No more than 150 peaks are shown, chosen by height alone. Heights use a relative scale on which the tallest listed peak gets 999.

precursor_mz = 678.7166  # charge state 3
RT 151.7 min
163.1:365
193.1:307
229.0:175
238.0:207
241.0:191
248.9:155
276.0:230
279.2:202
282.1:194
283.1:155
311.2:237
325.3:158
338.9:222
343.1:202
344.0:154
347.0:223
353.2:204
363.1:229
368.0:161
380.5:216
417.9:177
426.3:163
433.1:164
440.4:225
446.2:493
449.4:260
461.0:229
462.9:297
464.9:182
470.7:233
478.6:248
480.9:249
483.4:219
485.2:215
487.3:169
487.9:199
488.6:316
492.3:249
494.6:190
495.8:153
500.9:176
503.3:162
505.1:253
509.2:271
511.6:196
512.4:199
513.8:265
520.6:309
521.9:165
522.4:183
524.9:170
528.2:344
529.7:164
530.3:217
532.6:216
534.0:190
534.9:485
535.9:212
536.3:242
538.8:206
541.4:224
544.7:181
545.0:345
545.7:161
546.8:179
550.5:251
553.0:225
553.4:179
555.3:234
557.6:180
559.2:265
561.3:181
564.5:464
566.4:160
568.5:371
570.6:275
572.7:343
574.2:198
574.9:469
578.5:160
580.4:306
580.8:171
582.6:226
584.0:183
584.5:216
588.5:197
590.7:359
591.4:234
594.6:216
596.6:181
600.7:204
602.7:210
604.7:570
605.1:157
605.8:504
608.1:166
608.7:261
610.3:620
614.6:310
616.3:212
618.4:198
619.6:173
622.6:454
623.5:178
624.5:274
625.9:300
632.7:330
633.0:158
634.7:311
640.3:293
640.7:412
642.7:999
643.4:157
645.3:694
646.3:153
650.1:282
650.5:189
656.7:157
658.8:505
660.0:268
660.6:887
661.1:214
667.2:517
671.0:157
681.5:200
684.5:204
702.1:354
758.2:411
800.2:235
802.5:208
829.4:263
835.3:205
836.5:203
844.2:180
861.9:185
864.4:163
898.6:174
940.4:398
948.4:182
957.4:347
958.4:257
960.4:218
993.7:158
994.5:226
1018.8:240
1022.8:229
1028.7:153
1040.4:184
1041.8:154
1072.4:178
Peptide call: LQGPLSAPALEQALAQVTAR (very high, 99%)
Chemical formula: C89H152N26O28
Calculated mass: 2033.1269 Da
Error: +0.5 ppm
Backbone bonds with an ion: 10 of 19
Neutral mass: 2033.128 Da
Order taken from the database: L1-L5, S6-A7, P8-L10, T18-R20
Peak assignments: 229.0 y2-NH3, 282.1 b3-NH3, 347.0 y3, 446.2 y4, 509.2 b5, 574.2 y5, 645.3 y6, 646.3 y6 13C, 667.2 b7, 758.2 y7, 829.4 y8, 948.4 b10, 957.4 y9, 958.4 y9 13C

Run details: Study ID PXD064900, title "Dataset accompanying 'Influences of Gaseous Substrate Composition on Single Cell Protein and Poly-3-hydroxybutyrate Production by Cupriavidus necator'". This one is from Cupriavidus necator H16. Conditions of this sample: strain: H16 (ATCC 17699); material: cell pellet; medium: defined minimal medium DSM 55 modified. The proteins underwent trypsin digestion. Acquired on Orbitrap Fusion Lumos. Low-resolution MS/MS; allow 0.5 m/z on fragment masses.